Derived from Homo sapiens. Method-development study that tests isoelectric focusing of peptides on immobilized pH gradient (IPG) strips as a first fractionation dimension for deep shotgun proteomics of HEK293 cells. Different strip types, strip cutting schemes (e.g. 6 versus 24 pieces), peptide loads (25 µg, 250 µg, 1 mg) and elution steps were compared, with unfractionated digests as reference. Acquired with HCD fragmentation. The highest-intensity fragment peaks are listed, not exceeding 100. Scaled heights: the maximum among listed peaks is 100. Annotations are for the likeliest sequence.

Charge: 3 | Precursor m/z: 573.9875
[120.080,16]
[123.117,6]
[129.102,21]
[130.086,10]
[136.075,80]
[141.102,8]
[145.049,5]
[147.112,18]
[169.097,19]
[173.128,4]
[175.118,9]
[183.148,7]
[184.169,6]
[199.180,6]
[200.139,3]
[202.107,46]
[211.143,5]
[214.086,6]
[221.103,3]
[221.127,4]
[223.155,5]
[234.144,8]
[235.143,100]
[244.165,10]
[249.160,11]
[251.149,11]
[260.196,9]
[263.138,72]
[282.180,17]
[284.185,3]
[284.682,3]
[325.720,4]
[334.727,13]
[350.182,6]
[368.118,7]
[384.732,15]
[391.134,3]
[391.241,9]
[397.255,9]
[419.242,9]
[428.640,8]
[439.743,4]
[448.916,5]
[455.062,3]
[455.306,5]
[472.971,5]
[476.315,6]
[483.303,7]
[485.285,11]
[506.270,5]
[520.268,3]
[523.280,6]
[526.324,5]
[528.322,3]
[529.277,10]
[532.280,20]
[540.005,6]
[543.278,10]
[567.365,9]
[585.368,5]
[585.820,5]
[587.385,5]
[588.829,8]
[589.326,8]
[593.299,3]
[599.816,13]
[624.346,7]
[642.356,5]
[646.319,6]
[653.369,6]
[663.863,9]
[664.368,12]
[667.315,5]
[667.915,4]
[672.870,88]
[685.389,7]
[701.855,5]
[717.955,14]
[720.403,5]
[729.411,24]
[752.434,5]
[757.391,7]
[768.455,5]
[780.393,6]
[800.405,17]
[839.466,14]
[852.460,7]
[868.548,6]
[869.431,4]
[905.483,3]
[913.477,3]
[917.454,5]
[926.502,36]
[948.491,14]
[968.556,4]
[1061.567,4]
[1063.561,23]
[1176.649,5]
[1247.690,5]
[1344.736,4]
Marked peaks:
147.112 y1
260.196 y2
397.255 y3
653.369 y5
752.434 y6
839.466 y7
926.502 y8
1063.561 y9
532.280 y9++
1176.649 y10
588.829 y10++
1247.690 y11
624.346 y11++
1344.736 y12
672.870 y12++
448.916 y12+++
729.411 y13++
263.138 b2
129.102 y1-H2O
130.086 y1-NH3
523.280 y9-H2O++
663.863 y12-H2O++
720.403 y13-H2O++
589.326 b11-H2O++
235.143 a2
141.102 int PA-CO
169.097 int PA
183.148 int IP-CO
211.143 int IP
223.155 int LH-CO
251.149 int LH
282.180 int IPA
419.242 int PALH
506.270 int PALHS
593.299 int PALHSS
136.075 imm. Y
664.368 y12-H2O++ isotope
Sequences that fit:
1. VYIPALHSSVQQHLK - 99%
Modifications: none; Chemical formula: C79H126N22O21; Theoretical neutral mass: 1718.9468 Da; Share of listed intensity explained: 60%; From protein: DBIRD complex subunit ZNF326 (ZNF326, Q5BKZ1); Species: Homo sapiens; Neutral mass: 1718.941 Da